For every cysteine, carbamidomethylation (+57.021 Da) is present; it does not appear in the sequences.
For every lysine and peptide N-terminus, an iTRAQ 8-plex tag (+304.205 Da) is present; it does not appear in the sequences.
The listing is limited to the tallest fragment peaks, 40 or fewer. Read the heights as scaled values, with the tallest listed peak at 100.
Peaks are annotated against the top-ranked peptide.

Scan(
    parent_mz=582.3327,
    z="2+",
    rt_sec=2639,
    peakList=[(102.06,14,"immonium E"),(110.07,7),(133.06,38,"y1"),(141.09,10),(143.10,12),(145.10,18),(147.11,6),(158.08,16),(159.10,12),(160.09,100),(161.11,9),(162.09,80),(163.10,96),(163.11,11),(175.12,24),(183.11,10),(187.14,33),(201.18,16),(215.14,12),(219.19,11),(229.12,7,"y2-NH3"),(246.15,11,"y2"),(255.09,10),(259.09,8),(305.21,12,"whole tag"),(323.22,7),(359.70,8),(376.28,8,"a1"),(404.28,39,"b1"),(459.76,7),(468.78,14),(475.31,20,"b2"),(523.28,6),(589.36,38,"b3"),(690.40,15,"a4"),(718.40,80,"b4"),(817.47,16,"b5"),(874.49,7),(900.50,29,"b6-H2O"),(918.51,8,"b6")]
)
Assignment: VANEVTLN
Confidence: 99%
Formula: C43[13C]7H86N13[15N]O17; Theoretical neutral mass: 1162.6501 Da; Mass error: +0.7 ppm; Bond coverage: 7 of 7; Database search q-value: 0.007; Protein: Lumican (LUM, P51884)

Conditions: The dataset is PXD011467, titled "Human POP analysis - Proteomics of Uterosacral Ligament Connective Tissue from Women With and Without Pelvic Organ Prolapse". Sample organism: Homo sapiens. Experimental condition: material: uterosacral ligament connective tissue. The protease used was trypsin. These spectra were measured on Q Exactive.